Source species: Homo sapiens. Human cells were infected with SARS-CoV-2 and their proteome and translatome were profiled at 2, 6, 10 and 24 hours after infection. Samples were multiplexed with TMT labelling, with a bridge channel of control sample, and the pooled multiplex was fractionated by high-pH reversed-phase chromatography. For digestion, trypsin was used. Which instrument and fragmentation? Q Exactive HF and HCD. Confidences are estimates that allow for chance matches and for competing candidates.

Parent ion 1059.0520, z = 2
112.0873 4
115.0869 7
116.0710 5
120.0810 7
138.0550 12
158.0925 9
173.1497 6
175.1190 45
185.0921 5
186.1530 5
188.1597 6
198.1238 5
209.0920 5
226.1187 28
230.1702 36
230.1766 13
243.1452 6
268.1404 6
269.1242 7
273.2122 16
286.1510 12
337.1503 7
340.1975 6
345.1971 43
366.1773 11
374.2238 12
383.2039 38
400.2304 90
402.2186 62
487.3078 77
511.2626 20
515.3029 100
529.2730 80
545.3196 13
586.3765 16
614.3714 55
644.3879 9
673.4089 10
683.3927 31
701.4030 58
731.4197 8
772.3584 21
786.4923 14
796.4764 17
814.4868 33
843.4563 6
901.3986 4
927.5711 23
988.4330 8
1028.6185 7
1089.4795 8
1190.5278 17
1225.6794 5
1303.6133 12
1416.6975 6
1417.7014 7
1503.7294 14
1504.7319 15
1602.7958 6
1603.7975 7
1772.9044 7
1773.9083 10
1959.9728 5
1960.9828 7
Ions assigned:
ion	m/z
y(1)	175.12
y(3)	400.23
y(4)	529.27
y(7)	772.36
y(8)	901.40
y(9)	988.43
y(10)	1089.48
y(11)	1190.53
y(12)	1303.61
y(13)	1416.70
y(14)	1503.73
y(15)	1602.80
y(17)	1772.90
b(1)	345.20
b(2)	402.22
b(3)	515.30
b(4)	614.37
b(5)	701.40
b(6)	814.49
b(7)	927.57
b(8)	1028.62
y(1)-NH3	158.09
y(2)-NH3	286.15
y(3)-NH3	383.20
y(4)-H2O	511.26
b(5)-H2O	683.39
b(6)-H2O	796.48
a(2)	374.22
a(3)	487.31
a(4)	586.38
a(5)	673.41
a(6)	786.49
int(PQ-CO)	198.12
int(PQ)	226.12
imm. R-NH3	112.09
intact tag	230.17
y(13) isotope	1417.70
y(14) isotope	1504.73
y(15) isotope	1603.80
y(17) isotope	1773.91
Best candidate: [TMT6plex]-DGLVSLLTTSEGADEPQR
Estimated confidence: 0.99
PTMs: a TMT 6/10/11-plex tag on the N-terminus
Elemental formula: C86[13C]4H150N23[15N]O34
Calculated monoisotopic mass: 2116.0851 Da
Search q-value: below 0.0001
Protein: Galactokinase (GALK1, P51570)
Residues: 70-87
Organism: Homo sapiens
Residues the ladder does not order: G12-D14, P16-Q17